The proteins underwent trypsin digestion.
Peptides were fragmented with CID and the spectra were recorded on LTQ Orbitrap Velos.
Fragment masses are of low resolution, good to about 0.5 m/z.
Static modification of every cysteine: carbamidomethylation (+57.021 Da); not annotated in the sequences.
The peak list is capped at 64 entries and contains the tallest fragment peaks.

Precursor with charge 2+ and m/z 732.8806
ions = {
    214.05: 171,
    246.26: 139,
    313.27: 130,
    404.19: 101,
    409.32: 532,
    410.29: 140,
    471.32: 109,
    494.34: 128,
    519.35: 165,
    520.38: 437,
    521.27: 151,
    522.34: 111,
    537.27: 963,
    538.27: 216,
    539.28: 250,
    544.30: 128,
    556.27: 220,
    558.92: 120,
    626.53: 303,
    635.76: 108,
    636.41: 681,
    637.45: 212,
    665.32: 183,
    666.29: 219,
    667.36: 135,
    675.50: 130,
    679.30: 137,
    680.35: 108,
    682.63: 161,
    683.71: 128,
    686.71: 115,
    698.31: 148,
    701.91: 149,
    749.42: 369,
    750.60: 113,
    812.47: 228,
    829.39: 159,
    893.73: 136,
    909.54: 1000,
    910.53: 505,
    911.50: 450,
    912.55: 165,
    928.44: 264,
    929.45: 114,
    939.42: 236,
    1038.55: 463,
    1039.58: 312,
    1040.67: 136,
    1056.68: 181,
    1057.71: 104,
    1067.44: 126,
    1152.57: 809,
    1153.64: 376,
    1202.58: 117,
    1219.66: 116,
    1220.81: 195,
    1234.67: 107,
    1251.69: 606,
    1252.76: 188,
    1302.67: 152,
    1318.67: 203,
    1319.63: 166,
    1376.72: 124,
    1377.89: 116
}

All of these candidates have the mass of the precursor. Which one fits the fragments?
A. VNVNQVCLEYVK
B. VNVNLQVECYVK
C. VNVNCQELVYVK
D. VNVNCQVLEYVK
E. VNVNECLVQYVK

Candidate E. b and y ions matched to peaks: 15 for A, 14 for B, 14 for C, 15 for D and 20 for E.

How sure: very strong
Matched peaks:
- 214.05: b2
- 246.26: y2
- 313.27: b3
- 409.32: y3
- 519.35: y4-18
- 537.27: y4
- 539.28: b5-17
- 556.27: b5
- 626.53: y10^2
- 636.41: y5
- 637.45: y5 13C
- 698.31: b6-18
- 749.42: y6
- 750.60: y6 13C
- 812.47: b7-17
- 829.39: b7
- 909.54: y7
- 910.53: y7 13C
- 928.44: b8
- 929.45: b8 13C
- 1038.55: y8
- 1039.58: y8 13C
- 1056.68: b9
- 1057.71: b9 13C
- 1152.57: y9
- 1153.64: y9 13C
- 1202.58: b10-17
- 1219.66: b10
- 1234.67: y10-17
- 1251.69: y10
- 1252.76: y10 13C
- 1318.67: b11
- 1319.63: b11 13C